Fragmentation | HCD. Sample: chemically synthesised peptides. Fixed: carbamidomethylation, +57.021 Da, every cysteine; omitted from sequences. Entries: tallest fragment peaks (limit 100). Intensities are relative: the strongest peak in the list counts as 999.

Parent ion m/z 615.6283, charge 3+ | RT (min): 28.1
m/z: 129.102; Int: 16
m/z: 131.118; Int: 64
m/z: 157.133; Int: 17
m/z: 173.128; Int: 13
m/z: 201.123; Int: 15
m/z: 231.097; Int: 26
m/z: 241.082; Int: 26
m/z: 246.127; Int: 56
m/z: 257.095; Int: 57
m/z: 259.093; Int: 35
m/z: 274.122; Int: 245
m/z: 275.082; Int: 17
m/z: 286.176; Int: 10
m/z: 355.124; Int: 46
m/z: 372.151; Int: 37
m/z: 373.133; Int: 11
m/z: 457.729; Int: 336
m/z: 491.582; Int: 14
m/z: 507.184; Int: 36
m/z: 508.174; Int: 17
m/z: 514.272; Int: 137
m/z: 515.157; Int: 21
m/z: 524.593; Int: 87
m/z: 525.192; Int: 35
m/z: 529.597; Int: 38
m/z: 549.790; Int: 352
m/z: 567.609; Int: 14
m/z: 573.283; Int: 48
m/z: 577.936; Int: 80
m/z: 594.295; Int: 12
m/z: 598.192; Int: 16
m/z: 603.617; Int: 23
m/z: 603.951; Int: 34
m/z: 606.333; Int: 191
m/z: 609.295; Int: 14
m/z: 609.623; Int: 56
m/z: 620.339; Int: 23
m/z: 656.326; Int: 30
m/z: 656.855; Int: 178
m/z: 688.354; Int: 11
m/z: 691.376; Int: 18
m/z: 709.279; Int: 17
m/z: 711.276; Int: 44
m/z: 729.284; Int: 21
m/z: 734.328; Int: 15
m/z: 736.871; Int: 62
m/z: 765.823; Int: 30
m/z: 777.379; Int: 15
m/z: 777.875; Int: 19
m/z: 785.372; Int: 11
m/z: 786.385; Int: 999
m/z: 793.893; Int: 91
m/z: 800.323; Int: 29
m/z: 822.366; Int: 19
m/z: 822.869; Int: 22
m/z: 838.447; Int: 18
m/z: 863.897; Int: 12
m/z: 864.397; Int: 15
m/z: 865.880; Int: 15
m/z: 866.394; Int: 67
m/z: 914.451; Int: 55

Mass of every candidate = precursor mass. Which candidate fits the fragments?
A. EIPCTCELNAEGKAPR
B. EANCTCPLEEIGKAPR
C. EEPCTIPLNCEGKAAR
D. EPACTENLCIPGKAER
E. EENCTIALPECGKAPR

E, i.e. EENCTIALPECGKAPR.

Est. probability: 99%
Annotation: 549.79 [y10++] | 457.73 [y8++] | 606.33 [y11++] | 656.86 [y12++] | 514.27 [y9++] | 793.89 [y14++] | 736.87 [y13++] | 609.62 [precursor-H2O+++] | 914.45 [y8+] | 355.12 [b3-H2O+] | 529.60 [y14+++] | 259.09 [b2+] | 800.32 [b7-H2O+] | 241.08 [b2-H2O+] | 231.10 [a2+] | 729.28 [b6-H2O+] | 515.16 [b4-H2O+] | 275.08 [internal NC] | 491.58 [y13+++] | 785.37 [y14-NH3++] | 373.13 [b3+] | 688.35 [y6+] | 286.18 [internal TIA]